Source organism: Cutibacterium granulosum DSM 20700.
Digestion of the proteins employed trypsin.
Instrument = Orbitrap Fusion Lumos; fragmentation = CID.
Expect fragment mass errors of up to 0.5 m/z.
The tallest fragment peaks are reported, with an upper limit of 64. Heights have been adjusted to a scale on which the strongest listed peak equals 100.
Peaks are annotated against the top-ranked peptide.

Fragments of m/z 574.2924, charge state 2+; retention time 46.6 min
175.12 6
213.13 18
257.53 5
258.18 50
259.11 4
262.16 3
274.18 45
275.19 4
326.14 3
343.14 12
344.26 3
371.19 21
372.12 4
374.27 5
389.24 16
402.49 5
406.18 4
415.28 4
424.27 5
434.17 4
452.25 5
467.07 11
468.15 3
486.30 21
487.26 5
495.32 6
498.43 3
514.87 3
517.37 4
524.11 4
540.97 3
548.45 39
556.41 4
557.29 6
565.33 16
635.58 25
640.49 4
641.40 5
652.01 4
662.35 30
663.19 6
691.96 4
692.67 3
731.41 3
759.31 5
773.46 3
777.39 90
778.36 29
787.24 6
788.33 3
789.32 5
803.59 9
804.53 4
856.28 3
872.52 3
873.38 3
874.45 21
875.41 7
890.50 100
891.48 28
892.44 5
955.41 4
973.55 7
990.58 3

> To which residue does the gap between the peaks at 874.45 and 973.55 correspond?
The interval measures 99.10 and matches valine (V), residue mass 99.07.

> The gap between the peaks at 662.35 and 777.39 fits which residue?
The peaks are 115.04 apart, matching aspartate (D) with residue mass 115.03.

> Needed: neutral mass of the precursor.
1146.570 Da, where the mass equals 2 times (m/z − 1.00728).

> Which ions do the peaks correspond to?
* 175.12 = y1 +R
* 274.18 = y2 +V
* 389.24 = y3 +D
* 662.35 = y5 +SW
* 777.39 = y6 +D
* 890.50 = y7 +I
* 495.32 = y8^2 +V
* 258.18 = b3 +TGV
* 371.19 = b4 +I
* 486.30 = b5 +D
* 874.45 = b8 +SWD
* 973.55 = b9 +V
* 557.29 = y4-18
* 872.52 = y7-18
* 955.41 = b9-18
* 343.14 = a4
* 731.41 = a7
* 565.33 = precursor-18^2
* 372.12 = b4 13C
* 487.26 = b5 13C
* 663.19 = y5 13C
* 778.36 = y6 13C
* 875.41 = b8 13C
* 891.48 = y7 13C

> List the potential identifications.
TGVIDSWDVR
Certainty: 0.99

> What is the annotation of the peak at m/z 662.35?
The peak at m/z 662.35 is the ion y5, which here means the last 5 residues (SWDVR), charge 1+.

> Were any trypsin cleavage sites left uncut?
No, none.

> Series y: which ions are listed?
y1, y2, y3, y5, y6, y7 and y8.